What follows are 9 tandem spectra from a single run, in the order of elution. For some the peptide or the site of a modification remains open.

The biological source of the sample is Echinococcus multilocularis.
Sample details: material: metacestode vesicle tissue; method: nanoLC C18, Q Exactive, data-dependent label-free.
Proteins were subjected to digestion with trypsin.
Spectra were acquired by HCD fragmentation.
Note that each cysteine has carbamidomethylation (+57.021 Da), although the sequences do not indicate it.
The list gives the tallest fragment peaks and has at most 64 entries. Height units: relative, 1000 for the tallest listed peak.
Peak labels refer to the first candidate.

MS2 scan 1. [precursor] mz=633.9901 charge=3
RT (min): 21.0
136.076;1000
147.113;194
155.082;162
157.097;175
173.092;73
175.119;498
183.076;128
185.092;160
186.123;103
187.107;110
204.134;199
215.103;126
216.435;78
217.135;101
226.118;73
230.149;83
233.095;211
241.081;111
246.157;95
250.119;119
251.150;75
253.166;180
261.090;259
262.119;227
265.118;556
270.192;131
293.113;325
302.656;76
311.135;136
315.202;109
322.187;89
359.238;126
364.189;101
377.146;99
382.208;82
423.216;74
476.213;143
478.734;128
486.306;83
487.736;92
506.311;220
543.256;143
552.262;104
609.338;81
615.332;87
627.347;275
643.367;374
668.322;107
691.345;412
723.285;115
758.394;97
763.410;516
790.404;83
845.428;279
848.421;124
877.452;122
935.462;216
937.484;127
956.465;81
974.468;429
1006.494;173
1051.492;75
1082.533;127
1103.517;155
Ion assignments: 175.119 (y1 +R); 935.462 (y8-NH3)
Peptide call: LADPGKQHTFVETDSVR
Confidence: low

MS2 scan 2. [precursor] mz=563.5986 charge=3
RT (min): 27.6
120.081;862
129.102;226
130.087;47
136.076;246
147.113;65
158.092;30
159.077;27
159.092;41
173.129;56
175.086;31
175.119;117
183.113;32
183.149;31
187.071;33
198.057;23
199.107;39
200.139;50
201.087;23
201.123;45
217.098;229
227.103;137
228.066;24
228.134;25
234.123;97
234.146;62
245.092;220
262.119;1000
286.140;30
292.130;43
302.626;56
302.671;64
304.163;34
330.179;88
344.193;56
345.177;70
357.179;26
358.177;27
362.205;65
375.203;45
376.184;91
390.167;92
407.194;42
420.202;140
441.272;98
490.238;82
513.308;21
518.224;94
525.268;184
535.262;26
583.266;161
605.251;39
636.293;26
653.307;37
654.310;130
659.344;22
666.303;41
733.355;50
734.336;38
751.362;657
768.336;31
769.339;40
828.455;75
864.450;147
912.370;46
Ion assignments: 175.119 (y1 +R); 420.202 (y4 +GGM); 583.266 (y5 +Y); 513.308 (b5); 828.455 (b8 +TVD); 158.092 (y1-NH3); 912.370 (y8-CH4SO); 199.107 (b4-NH3^2); 136.076 (imm Y)
Peptide call: KVGEVTVDM(ox)MYGGMR
Confidence: low
Lower-ranked matches: KVGEVTVDMM(ox)YGGMR - low

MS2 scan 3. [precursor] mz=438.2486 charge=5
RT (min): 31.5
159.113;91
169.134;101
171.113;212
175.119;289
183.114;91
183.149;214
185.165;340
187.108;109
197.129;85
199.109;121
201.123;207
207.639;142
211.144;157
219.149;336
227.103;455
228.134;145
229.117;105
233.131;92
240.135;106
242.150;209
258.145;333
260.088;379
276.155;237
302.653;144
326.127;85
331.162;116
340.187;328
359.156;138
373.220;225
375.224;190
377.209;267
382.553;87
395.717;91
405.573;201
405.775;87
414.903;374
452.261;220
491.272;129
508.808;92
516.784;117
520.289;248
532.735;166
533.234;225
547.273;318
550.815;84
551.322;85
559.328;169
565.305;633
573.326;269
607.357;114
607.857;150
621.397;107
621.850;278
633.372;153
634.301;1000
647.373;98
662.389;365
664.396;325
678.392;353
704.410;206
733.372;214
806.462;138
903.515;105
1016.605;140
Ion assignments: 276.155 (y2 +EK); 375.224 (y3 +V); 547.273 (y5 +GD); 634.301 (y6 +S); 733.372 (y7 +V); 806.462 (b7); 903.515 (b8 +P); 452.261 (b8^2); 516.784 (b9^2 +E); 573.326 (b10^2 +L); 382.553 (b10^3); 621.850 (b11^2 +P); 414.903 (b11^3); 678.392 (b12^2 +L); 258.145 (y2-H2O); 260.088 (int(SGD)); 340.187 (int(IPE)); 359.156 (int(VSGD))
Peptide call: GHRVDKIPELPLVVSGDVEK
Confidence: high

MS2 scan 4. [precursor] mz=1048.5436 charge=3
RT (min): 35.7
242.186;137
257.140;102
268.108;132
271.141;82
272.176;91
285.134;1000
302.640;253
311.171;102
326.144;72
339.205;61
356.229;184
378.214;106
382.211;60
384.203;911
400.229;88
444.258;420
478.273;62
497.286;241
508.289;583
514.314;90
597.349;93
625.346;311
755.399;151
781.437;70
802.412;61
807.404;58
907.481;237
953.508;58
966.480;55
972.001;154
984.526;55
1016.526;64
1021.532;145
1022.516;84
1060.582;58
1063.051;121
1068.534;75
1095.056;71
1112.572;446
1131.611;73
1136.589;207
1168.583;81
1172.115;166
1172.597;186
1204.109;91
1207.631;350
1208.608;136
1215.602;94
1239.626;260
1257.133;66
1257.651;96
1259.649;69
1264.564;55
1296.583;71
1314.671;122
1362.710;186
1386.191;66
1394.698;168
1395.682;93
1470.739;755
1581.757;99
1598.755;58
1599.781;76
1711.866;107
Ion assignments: 508.289 (y4); 807.404 (y7 +PSD); 802.412 (y15^2); 907.481 (y17^2 +PI); 972.001 (y18^2 +E); 1021.532 (y19^2 +V); 1095.056 (y20^2 +M(ox)); 1168.583 (y21^2 +F); 1204.109 (y22^2 +A); 1239.626 (y23^2 +A); 1394.698 (y26^2 +PNV); 242.186 (b2 +LK); 356.229 (b3 +N); 478.273 (b9^2); 1063.051 (y20-CH4SO^2); 1136.589 (y21-CH4SO^2); 1172.115 (y22-CH4SO^2); 1207.631 (y23-CH4SO^2); 1362.710 (y26-CH4SO^2); 1386.191 (y26-NH3^2); 339.205 (b3-NH3); 311.171 (int(PNV)); 326.144 (int(NPN)); 382.211 (int(PNVA))
Peptide call: LKNPNVAAFM(ox)VEPIQGEAGVRVPSDGYLR
Confidence: fairly high

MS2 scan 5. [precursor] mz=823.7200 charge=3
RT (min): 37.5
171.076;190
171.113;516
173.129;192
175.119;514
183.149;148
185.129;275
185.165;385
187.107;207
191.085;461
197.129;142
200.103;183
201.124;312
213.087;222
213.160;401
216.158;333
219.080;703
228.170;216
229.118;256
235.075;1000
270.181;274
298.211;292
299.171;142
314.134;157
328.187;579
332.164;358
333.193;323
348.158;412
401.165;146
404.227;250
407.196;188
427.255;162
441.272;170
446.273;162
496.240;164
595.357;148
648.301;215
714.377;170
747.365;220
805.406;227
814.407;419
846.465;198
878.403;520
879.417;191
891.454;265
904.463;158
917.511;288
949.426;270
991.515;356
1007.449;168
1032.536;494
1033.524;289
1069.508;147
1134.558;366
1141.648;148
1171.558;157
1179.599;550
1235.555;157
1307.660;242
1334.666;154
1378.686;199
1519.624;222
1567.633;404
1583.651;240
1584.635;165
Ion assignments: 407.196 (y3 +MEK); 1583.651 (y13); 219.080 (b2 +SM); 332.164 (b3 +I); 191.085 (a2)
Peptide call: SMIVLDVKPWDDTTNM(ox)AEMEK
Confidence: low
Lower-ranked matches: SM(ox)IVLDVKPWDDTTNMAEMEK - very low
Likely co-fragmented peptide: ALLIDLEPGTM(ox)DSVR/2 at m/z 823.43, with 175.119 (y1); 185.129 (b2); 298.211 (b3); 878.403 (y8); 1007.449 (y9); 1235.555 (y11)

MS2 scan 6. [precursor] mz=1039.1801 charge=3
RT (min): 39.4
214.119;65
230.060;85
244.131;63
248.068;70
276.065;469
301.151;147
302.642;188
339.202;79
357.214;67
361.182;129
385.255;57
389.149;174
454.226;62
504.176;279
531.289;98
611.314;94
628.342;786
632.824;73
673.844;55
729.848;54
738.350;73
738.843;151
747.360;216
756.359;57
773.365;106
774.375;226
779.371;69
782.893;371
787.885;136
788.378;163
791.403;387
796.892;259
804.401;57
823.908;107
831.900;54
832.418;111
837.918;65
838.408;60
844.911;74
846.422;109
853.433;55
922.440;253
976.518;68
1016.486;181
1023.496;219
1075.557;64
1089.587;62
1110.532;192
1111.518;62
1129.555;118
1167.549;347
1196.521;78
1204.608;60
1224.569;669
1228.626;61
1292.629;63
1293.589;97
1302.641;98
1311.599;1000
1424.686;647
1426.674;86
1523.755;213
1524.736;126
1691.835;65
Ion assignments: 361.182 (y3 +ADR); 531.289 (y5 +GI); 628.342 (y6 +P); 791.403 (y7 +Y); 922.440 (y8 +M); 1023.496 (y9 +T); 1110.532 (y10 +S); 1167.549 (y11 +G); 1224.569 (y12 +G); 1311.599 (y13 +S); 1424.686 (y14 +L); 1523.755 (y15 +V); 276.065 (b2 +CD); 389.149 (b3 +L); 504.176 (b4 +D); 773.365 (b6 +IR); 1016.486 (b8 +KD); 1129.555 (b9 +L); 1292.629 (b10 +Y); 747.360 (b12^2 +SN); 796.892 (b13^2 +V); 1691.835 (b14 +V); 846.422 (b14^2); 611.314 (y6-NH3); 774.375 (y7-NH3); 1293.589 (y13-H2O); 738.350 (b12-H2O^2); 738.843 (b12-NH3^2); 787.885 (b13-H2O^2); 788.378 (b13-NH3^2); 837.918 (b14-NH3^2); 248.068 (a2); 214.119 (int(NV)); 244.131 (int(KD)); 301.151 (int(SNV)); 339.202 (int(PGIA)); 357.214 (int(KDL)); 454.226 (int(PGIAD))
Peptide call: CDLDIRKDLYSNVVLSGGSTMYPGIADR
Confidence: high

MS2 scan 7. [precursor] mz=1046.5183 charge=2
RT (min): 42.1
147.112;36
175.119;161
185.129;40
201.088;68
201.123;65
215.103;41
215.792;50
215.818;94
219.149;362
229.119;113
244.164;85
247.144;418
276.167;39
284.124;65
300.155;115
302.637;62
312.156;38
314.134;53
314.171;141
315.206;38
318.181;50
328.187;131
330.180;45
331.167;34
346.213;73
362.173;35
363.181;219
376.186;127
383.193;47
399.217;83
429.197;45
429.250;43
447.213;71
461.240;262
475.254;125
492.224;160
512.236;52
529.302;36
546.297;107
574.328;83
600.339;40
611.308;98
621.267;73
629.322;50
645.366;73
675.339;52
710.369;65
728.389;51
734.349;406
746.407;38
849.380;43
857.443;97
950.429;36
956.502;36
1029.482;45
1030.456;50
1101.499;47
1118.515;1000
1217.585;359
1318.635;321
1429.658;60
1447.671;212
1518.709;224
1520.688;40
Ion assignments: 175.119 (y1 +R); 363.181 (y3 +GM); 492.224 (y4 +E); 621.267 (y5 +E); 734.349 (y6 +I); 849.380 (y7 +D); 950.429 (y8 +T); 1118.515 (y10 +AP); 1217.585 (y11 +V); 1318.635 (y12 +T); 1447.671 (y13 +E); 1518.709 (y14 +A); 247.144 (b2 +FV); 346.213 (b3 +V); 461.240 (b4 +D); 574.328 (b5 +L); 645.366 (b6 +A); 1030.456 (y9-NH3); 1101.499 (y10-NH3); 1429.658 (y13-H2O); 857.443 (b8-H2O); 956.502 (b9-H2O); 219.149 (a2); 185.129 (int(LA)); 201.088 (int(AE)); 201.123 (int(TV)); 215.103 (int(VD)); 229.119 (int(DL)); 300.155 (int(DLA)); 314.134 (int(PTD)); 314.171 (int(VVD)); 328.187 (int(VDL)); 429.197 (int(DLAE))
Peptide call: FVVDLAETVAPTDIEEGMR
Confidence: high

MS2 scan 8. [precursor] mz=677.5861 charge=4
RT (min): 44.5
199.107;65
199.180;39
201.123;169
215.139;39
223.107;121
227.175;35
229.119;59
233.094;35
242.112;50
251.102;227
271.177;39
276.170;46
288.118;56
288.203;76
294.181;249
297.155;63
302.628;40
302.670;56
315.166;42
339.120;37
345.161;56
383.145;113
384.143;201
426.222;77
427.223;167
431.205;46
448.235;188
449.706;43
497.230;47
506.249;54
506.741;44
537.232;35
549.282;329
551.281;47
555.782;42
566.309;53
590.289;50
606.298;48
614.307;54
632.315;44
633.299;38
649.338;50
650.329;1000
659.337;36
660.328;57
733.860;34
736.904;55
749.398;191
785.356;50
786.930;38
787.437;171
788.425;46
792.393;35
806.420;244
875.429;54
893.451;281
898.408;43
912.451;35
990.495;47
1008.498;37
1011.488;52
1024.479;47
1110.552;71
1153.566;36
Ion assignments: 288.203 (y2 +LR); 448.235 (y3 +C); 549.282 (y4 +T); 650.329 (y5 +T); 749.398 (y6 +V); 806.420 (y7 +G); 893.451 (y8 +S); 201.123 (b2 +LS); 315.166 (b3 +N); 271.177 (y2-NH3); 431.205 (y3-NH3); 632.315 (y5-H2O); 633.299 (y5-NH3); 297.155 (b3-H2O); 199.107 (int(PT)); 229.119 (int(DL)); 233.094 (int(TM))
Peptide call: LSNPTYGDLNHLVSATMSGVTTCLR
Confidence: fairly high

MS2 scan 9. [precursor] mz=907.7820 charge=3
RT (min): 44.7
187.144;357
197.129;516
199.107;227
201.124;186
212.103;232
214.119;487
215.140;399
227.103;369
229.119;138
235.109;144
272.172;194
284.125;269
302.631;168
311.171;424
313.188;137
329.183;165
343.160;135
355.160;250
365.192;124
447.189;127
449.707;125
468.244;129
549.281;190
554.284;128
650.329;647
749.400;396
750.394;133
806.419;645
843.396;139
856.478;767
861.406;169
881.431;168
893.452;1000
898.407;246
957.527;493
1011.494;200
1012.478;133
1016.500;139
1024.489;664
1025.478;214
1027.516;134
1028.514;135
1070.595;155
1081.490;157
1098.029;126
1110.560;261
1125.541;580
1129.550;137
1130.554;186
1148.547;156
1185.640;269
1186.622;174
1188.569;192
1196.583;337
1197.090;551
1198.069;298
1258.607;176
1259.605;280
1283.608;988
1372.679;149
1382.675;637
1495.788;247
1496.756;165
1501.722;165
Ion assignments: 549.281 (y4); 650.329 (y5 +T); 749.400 (y6 +V); 806.419 (y7 +G); 893.452 (y8 +S); 1024.489 (y9 +M); 1125.541 (y10 +T); 1196.583 (y11 +A); 1283.608 (y12 +S); 1382.675 (y13 +V); 1016.500 (y19^2); 1098.029 (y20^2 +Y); 1148.547 (y21^2 +T); 1197.090 (y22^2 +P); 215.140 (b2 +LT); 329.183 (b3 +N); 1188.569 (y22-NH3^2); 197.129 (b2-H2O); 311.171 (b3-H2O); 1027.516 (b20-H2O^2); 187.144 (a2); 199.107 (int(PT)); 201.124 (int(VT)); 212.103 (int(NP)); 229.119 (int(DL)); 343.160 (int(DLN)); 365.192 (int(LNH))
Peptide call: LTNPTYGDLNHLVSATMSGVTTCLR
Confidence: high